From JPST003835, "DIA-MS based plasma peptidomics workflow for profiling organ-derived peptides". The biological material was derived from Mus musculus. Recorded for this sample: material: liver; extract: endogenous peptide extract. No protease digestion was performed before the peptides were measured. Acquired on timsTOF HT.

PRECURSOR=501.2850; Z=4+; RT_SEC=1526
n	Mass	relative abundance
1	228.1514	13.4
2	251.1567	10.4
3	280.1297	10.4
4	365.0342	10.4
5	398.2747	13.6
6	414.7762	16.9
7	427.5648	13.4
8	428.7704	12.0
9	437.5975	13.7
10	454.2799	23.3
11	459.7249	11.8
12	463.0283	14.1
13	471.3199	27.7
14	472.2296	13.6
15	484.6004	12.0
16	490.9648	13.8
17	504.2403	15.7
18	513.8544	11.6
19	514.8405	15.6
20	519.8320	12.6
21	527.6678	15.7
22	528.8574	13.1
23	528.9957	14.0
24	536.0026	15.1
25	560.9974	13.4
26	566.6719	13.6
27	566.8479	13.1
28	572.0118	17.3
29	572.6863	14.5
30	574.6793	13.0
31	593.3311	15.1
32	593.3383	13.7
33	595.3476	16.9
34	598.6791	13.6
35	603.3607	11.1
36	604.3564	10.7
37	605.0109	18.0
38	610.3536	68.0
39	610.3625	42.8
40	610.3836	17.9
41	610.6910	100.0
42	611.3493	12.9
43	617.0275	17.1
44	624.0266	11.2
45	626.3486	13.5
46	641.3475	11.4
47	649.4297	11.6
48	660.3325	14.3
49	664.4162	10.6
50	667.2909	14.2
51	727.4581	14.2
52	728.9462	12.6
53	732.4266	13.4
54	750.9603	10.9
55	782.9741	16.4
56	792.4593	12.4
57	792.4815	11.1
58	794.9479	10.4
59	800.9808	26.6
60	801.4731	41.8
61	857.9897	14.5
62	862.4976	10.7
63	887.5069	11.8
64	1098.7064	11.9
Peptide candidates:
1. [+42.0106]-MDLSGVKKKSLLGVKENN (highly likely)
Formula: C86H152N24O28S
Matched intensity: 25%
Cleavages seen: 7 of 17
Organism: Mus musculus
Measured neutral mass: 2001.111 Da
Order not fixed by the main ion series: S4-G5, V6-L12, G13-V14, K15-N17
Identified fragments: 504.2403 -> y4; 572.0118 -> y16+++; 610.3536 -> y17+++; 610.6910 -> y17+++ isotope; 624.0266 -> b17+++; 660.3325 -> y6; 728.9462 -> y13++; 792.4593 -> y15-NH3++; 800.9808 -> y15++